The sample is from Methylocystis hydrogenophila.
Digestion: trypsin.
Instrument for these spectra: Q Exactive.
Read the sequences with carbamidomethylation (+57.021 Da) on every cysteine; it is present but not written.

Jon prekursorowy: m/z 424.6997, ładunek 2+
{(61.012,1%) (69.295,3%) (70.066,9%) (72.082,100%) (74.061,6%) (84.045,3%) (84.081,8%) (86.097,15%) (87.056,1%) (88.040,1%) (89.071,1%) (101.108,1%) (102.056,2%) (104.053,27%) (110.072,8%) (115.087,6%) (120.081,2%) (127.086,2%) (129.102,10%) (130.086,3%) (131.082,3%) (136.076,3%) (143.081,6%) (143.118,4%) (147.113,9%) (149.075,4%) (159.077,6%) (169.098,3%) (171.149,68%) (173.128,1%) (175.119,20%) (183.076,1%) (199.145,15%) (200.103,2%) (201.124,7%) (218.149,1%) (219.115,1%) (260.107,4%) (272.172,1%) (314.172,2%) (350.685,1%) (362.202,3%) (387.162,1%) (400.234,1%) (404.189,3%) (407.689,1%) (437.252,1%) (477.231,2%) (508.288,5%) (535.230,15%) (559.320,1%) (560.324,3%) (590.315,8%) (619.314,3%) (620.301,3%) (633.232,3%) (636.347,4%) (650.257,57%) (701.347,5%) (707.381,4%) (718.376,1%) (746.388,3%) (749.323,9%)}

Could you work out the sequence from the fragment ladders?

In neutral form, the 2+ precursor at m/z 424.6997 has a mass of 847.385 Da.

For the y series, read from the C-terminus and start from water plus a proton (19.018):
y1 175.119: +156.101 = R
y3 404.189: +229.070 = maybe D + N; order not shown
y4 535.230: +131.041 = M
y5 650.257: +115.027 = D
y6 749.323: +99.066 = V
Taking the last y ion from MH+ leaves 99.07 = V

Beginning at a proton (1.007), read the b ions from the N-terminus:
b2 199.145: +198.138 = a mass that would fit V + V
b3 314.172: +115.027 = D

These steps get as far as VVDM[229.070 Da]R, leaving the gaps open.

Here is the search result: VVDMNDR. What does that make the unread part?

The gap of 229.070 is ND, calculated 229.070.
Peptide mass: 847.386 Da (calculated).

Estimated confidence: 98%
What each peak is: imm(V) at 72.08, imm(N) at 87.06, imm(D) at 88.04, imm(M) at 104.05, a2 at 171.15, y1 at 175.12, b2 at 199.15, b3 at 314.17, y3-NH3 at 387.16, y3 at 404.19, y4 at 535.23, y5-NH3 at 633.23, y5 at 650.26, y6 at 749.32